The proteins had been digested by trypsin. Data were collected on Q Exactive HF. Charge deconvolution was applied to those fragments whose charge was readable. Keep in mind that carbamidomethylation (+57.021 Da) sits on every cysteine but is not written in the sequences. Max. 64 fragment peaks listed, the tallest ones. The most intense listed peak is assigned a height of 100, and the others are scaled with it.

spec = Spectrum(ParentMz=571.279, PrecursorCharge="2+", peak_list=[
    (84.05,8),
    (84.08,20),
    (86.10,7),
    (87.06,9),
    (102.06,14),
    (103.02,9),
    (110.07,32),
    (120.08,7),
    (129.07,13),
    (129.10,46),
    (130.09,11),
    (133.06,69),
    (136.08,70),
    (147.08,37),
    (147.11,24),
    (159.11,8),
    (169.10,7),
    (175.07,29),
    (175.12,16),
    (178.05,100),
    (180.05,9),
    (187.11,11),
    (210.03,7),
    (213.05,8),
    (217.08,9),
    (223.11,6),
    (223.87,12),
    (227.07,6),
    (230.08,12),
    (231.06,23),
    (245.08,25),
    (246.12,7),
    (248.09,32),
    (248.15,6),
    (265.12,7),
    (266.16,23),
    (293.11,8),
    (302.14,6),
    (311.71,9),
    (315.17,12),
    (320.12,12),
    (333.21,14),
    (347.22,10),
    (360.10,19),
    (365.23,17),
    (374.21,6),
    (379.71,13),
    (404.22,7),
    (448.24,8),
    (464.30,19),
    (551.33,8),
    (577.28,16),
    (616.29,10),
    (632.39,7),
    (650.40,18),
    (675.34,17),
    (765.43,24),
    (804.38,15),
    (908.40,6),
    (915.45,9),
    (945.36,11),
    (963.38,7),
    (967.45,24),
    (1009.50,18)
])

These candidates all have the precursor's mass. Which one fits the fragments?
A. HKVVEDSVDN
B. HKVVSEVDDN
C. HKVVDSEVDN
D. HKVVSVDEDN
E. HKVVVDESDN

Answer: D (HKVVSVDEDN). Series b and y, matched ions: 6 for A, 7 for B, 6 for C, 9 for D and 7 for E.

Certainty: 99%
What each peak is: 84.05 = Imm-E-18, 84.08 = Imm-K-17, 87.06 = Imm-N, 102.06 = Imm-E, 110.07 = Imm-H, 133.06 = y1, 230.08 = y2-18, 231.06 = y2-17, 248.09 = y2, 248.15 = b2-18, 266.16 = b2, 302.14 = int. SVD, 347.22 = b3-18, 360.10 = y3-17, 365.23 = b3, 374.21 = b7-18(2+), 464.30 = b4, 551.33 = b5, 632.39 = b6-18, 650.40 = b6, 765.43 = b7, 1009.50 = b9